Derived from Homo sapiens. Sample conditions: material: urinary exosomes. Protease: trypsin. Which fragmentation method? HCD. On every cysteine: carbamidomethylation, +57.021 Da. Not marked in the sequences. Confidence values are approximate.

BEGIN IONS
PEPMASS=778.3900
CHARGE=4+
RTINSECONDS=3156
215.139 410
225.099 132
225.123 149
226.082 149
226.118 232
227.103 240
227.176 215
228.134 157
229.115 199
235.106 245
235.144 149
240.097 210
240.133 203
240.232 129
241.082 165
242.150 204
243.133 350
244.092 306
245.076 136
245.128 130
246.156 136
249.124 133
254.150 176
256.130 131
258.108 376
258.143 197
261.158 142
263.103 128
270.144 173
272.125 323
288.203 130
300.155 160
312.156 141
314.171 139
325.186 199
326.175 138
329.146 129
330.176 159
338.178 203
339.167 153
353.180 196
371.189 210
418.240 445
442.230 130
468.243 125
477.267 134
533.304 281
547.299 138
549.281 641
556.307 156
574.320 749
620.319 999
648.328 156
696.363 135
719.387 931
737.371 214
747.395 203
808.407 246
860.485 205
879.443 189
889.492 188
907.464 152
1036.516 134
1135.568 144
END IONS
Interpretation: AAELGAELGAQAISHLEEVSDEGIVAMATAR isolated at M+1 (prob. 0.70); else AAELGAELGAQ[Deamidated]AISHLEEVSDEGIVAMATAR (prob. 0.20)
Source protein: Probable imidazolonepropionase (AMDHD1, Q96NU7); Taxon: Homo sapiens; Observed mass: 3109.531 Da (M+1 peak)
Assignments for the leading candidate: 240.097 [internal GAE-H2O] | 242.150 [internal LGA] | 246.156 [y2] | 258.108 [internal GAE] | 272.125 [b3] | 300.155 [internal ELG] | 314.171 [internal AEL] | 330.176 [y3-NH3] | 418.240 [y4] | 442.230 [b5] | 549.281 [y5] | 620.319 [y6] | 719.387 [y7] | 889.492 [y9]